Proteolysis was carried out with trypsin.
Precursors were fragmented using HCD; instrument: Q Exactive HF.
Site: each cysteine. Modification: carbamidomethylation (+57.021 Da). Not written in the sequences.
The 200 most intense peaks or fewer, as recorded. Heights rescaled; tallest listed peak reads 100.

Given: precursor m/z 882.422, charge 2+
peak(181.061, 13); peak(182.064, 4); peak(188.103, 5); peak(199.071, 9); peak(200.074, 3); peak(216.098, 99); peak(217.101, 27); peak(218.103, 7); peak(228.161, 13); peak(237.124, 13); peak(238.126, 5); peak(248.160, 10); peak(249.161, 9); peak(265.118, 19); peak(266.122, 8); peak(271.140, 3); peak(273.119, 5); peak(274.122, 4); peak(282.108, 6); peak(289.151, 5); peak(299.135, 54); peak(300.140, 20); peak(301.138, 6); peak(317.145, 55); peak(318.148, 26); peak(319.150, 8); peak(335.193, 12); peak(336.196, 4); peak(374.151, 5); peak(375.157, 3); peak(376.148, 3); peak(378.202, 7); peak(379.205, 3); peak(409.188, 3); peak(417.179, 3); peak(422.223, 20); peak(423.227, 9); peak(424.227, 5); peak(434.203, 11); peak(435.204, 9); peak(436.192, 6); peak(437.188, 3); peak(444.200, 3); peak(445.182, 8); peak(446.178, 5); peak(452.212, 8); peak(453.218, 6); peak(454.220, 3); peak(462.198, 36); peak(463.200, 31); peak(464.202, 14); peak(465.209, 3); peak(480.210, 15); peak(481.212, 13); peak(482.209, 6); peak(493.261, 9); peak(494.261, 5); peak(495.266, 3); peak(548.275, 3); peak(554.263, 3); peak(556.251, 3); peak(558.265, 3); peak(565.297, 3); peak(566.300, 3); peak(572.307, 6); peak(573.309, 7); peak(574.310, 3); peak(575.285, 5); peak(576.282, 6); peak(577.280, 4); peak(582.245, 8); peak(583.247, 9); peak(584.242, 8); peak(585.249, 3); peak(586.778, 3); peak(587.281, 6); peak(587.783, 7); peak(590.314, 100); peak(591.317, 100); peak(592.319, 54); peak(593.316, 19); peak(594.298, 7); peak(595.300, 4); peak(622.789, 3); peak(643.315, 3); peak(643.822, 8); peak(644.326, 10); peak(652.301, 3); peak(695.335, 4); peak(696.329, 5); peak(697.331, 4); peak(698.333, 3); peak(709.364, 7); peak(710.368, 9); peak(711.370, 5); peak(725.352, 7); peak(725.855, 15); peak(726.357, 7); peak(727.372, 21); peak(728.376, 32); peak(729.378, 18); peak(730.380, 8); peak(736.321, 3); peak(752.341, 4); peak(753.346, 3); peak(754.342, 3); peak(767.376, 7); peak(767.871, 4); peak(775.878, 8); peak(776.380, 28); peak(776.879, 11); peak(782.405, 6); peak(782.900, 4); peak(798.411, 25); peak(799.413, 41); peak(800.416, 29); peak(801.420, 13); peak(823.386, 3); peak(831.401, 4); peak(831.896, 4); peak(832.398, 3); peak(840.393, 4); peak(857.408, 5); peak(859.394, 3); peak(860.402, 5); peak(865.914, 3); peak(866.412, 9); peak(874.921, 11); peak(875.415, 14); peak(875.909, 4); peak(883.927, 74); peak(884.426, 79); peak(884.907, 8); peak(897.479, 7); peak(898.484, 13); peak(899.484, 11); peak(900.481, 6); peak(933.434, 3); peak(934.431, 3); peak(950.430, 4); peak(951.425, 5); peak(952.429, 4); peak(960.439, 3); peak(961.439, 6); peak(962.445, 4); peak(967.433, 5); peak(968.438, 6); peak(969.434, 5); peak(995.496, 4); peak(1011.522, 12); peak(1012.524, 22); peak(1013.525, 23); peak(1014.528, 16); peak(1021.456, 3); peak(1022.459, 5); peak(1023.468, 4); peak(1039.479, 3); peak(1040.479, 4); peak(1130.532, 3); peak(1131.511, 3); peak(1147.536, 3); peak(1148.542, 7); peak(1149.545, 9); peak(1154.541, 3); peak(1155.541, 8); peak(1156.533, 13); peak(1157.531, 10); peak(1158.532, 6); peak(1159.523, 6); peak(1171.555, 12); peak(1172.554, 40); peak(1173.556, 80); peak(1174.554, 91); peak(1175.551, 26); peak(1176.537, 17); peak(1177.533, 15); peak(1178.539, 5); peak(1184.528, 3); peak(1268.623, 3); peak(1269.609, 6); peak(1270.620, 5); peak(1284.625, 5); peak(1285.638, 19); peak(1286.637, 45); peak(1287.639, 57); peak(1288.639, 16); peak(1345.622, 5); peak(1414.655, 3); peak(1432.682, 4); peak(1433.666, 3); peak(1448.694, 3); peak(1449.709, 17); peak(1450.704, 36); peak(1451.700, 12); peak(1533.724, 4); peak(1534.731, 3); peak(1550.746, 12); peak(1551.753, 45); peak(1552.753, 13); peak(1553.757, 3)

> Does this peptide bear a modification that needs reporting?
Negative.

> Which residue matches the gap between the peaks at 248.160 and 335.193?
Here the gap is 87.033, a match for serine (S) with its residue mass of 87.032.

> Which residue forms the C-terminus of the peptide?
Lysine (K)

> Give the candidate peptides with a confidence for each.
SQTYICNVAHPASSTK
Assignment confidence: almost certain

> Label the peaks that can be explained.
188.103 is a2, 199.071 is b2-NH3, 200.074 is b2-NH3 iso1, 216.098 is b2, 217.101 is b2 iso1, 218.103 is b2 iso2, 248.160 is y2, 289.151 is a3, 299.135 is b3-H2O, 300.140 is b3-H2O iso1, 317.145 is b3, 318.148 is b3 iso1, 319.150 is b3 iso2, 335.193 is y3, 336.196 is y3 iso1, 374.151 is internal-CNV, 378.202 is internal-TYI, 379.205 is internal-TYI iso1, 422.223 is y4, 423.227 is y4 iso1, 424.227 is y4 iso2, 437.188 is internal-YIC, 452.212 is a4, 462.198 is b4-H2O, 480.210 is b4, 493.261 is y5, 494.261 is y5 iso1, 572.307 is y6-H2O, 575.285 is b5-H2O, 590.314 is y6, 709.364 is y7-H2O, 727.372 is y7, 798.411 is y8, 897.479 is y9, 1011.522 is y10, 1171.555 is y11, 1284.625 is y12

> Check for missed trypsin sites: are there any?
No missed cleavages.

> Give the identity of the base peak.
m/z 590.314 is labelled y6, which refers to the last 6 residues (PASSTK), charge 1+.